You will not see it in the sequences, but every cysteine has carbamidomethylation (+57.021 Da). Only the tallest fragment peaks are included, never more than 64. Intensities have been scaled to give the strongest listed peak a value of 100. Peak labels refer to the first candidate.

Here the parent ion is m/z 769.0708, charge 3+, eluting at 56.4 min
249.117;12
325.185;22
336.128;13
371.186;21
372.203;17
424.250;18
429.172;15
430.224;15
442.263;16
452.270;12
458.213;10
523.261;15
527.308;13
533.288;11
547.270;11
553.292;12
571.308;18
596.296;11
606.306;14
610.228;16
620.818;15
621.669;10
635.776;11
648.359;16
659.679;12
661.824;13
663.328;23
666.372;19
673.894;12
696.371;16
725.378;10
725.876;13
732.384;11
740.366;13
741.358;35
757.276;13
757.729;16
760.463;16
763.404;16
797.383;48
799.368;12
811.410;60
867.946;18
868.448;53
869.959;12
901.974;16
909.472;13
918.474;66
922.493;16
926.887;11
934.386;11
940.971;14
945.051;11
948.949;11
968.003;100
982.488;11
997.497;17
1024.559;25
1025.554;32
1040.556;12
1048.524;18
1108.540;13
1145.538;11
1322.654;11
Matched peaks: 740.366 is y6; 797.383 is y7; 997.497 is y9; 1322.654 is y12; 661.824 is y12^2; 725.876 is y13^2; 811.410 is y15^2; 867.946 is y16^2; 918.474 is y17^2; 968.003 is y18^2; 1024.559 is y19^2; 371.186 is b3; 571.308 is b5; 1108.540 is y10-H2O; 909.472 is y17-H2O^2; 553.292 is b5-H2O; 666.372 is b6-H2O; 696.371 is b13-H2O^2; 763.404 is precursor-NH3^3; 442.263 is int(QIVT)
Rank 1: EQIVTLGNKPVETVGFDSLMK
Match confidence: 0.99
Other contenders: none in contention
Chemical formula: C102H169N25O33S; Monoisotopic mass: 2304.2035 Da; Explained intensity: 44%; Residues whose order the peaks leave open: E1-Q2, G7-N8, P10-E12, T13-V14, F16-K21

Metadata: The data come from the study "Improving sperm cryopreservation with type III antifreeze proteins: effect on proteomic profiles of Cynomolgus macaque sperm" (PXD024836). Recorded for this sample: organism: Macaca fascicularis; material: sperm. The proteins had been digested by trypsin. The data come from timsTOF Pro.